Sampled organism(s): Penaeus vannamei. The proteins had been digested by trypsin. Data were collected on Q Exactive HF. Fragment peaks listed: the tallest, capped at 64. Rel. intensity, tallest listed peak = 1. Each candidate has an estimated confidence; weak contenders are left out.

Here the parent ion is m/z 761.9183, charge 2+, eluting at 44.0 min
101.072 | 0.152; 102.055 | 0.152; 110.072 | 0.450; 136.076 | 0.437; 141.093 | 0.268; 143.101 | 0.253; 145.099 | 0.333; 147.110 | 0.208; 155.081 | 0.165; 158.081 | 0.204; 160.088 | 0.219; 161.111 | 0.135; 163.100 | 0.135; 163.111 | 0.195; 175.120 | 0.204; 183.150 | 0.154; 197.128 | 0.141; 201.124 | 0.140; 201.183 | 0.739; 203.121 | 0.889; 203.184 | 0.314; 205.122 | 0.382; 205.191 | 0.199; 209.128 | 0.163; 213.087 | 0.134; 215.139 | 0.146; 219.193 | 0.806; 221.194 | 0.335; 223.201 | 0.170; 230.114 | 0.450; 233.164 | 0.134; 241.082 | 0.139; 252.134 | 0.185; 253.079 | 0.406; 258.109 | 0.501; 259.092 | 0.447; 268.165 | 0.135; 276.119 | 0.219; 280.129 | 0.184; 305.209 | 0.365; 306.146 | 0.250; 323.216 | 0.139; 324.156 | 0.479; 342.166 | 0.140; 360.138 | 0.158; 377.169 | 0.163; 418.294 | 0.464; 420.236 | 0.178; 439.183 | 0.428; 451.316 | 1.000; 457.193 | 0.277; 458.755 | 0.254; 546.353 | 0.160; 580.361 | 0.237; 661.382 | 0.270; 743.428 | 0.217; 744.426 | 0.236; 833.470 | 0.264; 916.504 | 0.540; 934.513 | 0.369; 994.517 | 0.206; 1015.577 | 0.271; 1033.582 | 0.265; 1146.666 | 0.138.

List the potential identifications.
(itraq8)-LQDTATVLTQE [0.99]

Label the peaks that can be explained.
{"101.072": "Q immonium", "102.055": "E immonium", "258.109": "y2-H2O", "259.092": "y2-NH3", "276.119": "y2", "360.138": "y3-NH3", "377.169": "y3", "418.294": "b1", "546.353": "b2", "661.382": "b3", "744.426": "b4-H2O", "833.470": "b5", "916.504": "b6-H2O", "934.513": "b6", "1015.577": "b7-H2O", "1033.582": "b7", "1146.666": "b8"}

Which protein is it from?
Pre-mRNA-processing factor 19 (C7M84_015333, A0A3R7SM43), residues 172 to 182.

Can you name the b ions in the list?
b1, b2, b3, b5, b6, b7 and b8.

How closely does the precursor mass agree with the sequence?
The theoretical m/z is 761.9169, which gives an error of +1.8 ppm.